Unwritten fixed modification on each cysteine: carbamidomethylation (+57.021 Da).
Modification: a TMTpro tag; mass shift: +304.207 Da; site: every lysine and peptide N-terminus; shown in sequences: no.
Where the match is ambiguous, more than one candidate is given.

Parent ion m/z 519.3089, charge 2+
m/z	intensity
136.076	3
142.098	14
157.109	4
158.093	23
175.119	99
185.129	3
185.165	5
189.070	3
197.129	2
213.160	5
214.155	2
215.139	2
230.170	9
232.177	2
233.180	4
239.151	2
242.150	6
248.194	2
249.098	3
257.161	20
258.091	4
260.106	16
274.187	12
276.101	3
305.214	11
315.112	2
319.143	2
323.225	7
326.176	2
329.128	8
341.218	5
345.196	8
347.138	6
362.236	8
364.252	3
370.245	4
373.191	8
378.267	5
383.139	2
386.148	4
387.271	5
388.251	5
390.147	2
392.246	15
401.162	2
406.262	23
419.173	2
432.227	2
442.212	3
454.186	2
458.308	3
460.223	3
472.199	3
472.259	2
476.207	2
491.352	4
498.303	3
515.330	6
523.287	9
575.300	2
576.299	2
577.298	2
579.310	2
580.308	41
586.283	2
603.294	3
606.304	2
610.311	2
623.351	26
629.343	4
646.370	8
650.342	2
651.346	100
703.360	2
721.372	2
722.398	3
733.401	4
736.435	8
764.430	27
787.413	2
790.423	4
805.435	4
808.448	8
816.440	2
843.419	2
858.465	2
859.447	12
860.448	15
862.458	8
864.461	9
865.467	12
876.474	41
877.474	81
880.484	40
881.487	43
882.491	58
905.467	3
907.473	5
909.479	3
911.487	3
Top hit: M(ox)AGALVR - 0.98
Calculated mass: 1036.6024 Da | Precursor error: +0.8 ppm | Cleavages seen: 5 of 6 | Protein: Mitochondrial pyruvate carrier 1 (Mpc1, P63030) | Position in protein: 1-7
Peak identities:
  651.35 b4
  175.12 y1
  580.31 b3
  764.43 b5
  623.35 a4
  158.09 y1-NH3
  257.16 y2-NH3
  274.19 y2
  305.21 cleaved tag
  523.29 b2
  736.44 a5
  242.15 internal GAL
  515.33 y5
  387.27 y3
  341.22 internal GALV
  370.25 y3-NH3
  157.11 y1-H2O
  458.31 y4
  498.30 y5-NH3

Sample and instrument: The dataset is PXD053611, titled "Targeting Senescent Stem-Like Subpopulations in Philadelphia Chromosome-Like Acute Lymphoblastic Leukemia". The sample analysed here came from Mus musculus. Sample conditions: run type: fraction series; material: leukemia cells from xenograft; health: CRLF2-rearranged Ph-like B-cell acute lymphoblastic leukemia; treatment: ruxolitinib in vivo; extract: TiO2 phosphopeptide enrichment; mixed channels: ruxolitinib 0, 3, 7, 28, 56 days in two xenograft models; fraction: 20. The proteins underwent trypsin digestion. Note that the data were acquired on Q Exactive HF with HCD fragmentation.